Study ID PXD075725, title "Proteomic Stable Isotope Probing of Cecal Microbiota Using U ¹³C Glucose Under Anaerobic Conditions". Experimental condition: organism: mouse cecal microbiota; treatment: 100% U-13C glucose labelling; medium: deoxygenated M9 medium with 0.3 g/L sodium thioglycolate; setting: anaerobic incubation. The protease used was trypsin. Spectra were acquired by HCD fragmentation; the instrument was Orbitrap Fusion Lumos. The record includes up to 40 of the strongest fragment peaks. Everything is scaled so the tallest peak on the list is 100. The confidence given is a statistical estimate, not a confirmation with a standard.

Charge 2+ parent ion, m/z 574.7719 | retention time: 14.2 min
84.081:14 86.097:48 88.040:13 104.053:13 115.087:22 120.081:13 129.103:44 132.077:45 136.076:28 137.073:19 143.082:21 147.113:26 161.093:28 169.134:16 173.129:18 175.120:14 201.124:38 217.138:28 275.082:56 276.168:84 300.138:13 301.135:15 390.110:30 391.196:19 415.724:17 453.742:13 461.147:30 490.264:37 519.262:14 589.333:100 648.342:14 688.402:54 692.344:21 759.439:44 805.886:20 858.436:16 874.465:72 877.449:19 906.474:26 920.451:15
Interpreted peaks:
D immonium 88.040
y1 175.120
b2 275.082
y2 276.168
b3 390.110
y3 391.196
b4 461.147
y4 490.264
y5 589.333
y6 688.402
y7 759.439
y8 874.465
Assignment: NC[Carbamidomethyl]DAVVVDTR 0.99
PTMs: carbamidomethylation on C2 | Precursor error: +0.1 ppm | Neutral mass: 1147.529 Da | Stretches of unproven order: N1-C2